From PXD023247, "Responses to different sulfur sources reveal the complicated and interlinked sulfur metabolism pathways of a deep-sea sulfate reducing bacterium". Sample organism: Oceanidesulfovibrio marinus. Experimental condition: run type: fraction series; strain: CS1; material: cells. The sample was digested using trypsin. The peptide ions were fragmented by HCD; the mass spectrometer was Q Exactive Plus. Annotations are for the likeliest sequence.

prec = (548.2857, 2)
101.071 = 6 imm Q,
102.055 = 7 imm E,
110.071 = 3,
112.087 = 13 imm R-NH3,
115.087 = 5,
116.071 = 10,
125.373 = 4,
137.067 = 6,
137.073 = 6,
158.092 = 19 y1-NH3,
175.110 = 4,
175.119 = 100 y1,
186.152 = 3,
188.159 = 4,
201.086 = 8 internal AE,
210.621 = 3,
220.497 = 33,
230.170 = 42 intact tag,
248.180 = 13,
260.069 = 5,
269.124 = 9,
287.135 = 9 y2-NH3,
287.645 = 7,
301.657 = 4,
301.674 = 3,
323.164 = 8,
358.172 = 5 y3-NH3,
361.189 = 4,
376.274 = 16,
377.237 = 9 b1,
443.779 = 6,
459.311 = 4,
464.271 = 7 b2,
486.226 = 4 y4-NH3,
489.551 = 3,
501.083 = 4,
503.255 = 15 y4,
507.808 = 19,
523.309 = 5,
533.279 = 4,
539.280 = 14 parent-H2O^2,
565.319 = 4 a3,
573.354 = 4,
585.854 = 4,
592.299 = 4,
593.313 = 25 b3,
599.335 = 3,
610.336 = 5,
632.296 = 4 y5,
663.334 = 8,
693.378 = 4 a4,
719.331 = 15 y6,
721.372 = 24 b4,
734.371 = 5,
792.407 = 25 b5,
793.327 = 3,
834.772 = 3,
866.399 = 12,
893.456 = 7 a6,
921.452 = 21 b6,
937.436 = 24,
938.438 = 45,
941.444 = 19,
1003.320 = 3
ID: [TMT6plex]-FSEQAER
Confidence: 0.99
Also possible: none
Molecular formula: C44[13C]4H75N12[15N]O16; Precursor error: +0.8 ppm; Share of listed intensity explained: 53%; Bonds covered: 6 of 6; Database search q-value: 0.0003; Protein match: ATP synthase subunit b (atpF, A0A6P1ZK33)